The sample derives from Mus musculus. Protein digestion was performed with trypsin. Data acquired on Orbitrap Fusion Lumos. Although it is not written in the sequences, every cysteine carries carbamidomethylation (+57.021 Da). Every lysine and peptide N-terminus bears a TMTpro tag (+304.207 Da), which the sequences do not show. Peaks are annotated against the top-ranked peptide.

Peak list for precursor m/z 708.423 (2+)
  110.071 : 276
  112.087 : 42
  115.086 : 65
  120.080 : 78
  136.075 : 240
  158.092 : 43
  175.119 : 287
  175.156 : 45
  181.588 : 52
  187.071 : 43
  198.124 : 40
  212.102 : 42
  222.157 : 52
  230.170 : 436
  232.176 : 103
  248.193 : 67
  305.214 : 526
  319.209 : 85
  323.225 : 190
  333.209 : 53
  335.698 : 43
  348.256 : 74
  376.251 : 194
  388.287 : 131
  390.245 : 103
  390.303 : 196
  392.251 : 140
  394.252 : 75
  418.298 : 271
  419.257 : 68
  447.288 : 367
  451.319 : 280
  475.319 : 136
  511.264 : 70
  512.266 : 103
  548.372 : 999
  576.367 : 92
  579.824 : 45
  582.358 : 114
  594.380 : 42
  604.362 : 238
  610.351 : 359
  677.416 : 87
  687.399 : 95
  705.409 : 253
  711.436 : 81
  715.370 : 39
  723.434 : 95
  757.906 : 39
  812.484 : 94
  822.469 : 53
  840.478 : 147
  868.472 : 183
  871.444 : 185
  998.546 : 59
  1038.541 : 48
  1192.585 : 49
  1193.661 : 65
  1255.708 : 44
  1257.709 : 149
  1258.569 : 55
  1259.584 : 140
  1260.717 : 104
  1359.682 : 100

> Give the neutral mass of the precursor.
1414.831 Da, obtained as 2 × (m/z − 1.00728).

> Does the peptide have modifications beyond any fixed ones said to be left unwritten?
No reportable modification.

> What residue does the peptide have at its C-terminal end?
Lysine, K.

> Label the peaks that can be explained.
y1 +K (451.319), y2 +P (548.372), y3 +Y (711.436), y4 +T (812.484), y6 +GE (998.546), b1 +L (418.298), b2 +G (475.319), b3 +E (604.362), b4 +T (705.409), b5 +Y (868.472), b4-H2O (687.399), a1 (390.303), a3 (576.367), a4 (677.416), a5 (840.478), imm(Y) (136.075), whole tag (305.214)

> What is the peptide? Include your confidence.
1. LGETYPK - 0.99

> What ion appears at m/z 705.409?
The ion b4 accounts for m/z 705.409: the first 4 residues (LGET), charge 1+.

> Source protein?
Aminopeptidase B (Rnpep, Q8VCT3), residues 556 to 562.

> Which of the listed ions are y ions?
y1, y2, y3, y4 and y6.